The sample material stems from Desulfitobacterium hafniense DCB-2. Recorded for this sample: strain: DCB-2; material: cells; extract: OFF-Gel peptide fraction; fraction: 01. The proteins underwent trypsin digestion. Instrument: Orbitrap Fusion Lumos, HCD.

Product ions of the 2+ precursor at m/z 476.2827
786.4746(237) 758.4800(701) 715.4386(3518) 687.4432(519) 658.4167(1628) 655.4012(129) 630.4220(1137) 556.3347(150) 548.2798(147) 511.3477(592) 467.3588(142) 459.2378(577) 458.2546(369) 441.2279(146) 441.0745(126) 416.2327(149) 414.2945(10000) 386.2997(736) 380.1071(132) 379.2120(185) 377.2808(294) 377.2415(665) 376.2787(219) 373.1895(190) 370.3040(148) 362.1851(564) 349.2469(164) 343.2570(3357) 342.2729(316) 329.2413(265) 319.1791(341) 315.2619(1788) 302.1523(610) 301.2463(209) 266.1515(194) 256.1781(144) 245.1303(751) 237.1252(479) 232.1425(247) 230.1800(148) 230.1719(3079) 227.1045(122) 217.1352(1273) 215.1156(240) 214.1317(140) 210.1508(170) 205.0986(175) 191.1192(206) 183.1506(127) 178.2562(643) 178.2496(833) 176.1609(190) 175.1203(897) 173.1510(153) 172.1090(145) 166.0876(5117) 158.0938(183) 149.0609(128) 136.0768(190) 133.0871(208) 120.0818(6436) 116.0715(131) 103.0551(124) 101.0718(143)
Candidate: [+229.1629]-IAPFGAF
Reliability: 0.95
PTMs: a TMT 6/10/11-plex tag on the N-terminus; Molecular formula: C45[13C]4H71N8[15N]O10; Explained intensity: 79%; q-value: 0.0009; Protein match: 4-hydroxy-3-methylbut-2-enyl diphosphate reductase (ispH, B8G2Q3); Order taken from the database: none
Explained peaks:
120.08: imm(F)
166.09: y(1)
205.10: int FG
217.14: int PF-28
230.17: tag ion
237.13: y(2)
245.13: int PF
302.15: int PFG
315.26: a(1)
343.26: b(1)
373.19: int APFG
386.30: a(2)
414.29: b(2)
511.35: b(3)
630.42: a(4)
658.42: b(4)
687.44: a(5)
715.44: b(5)
758.48: a(6)
786.47: b(6)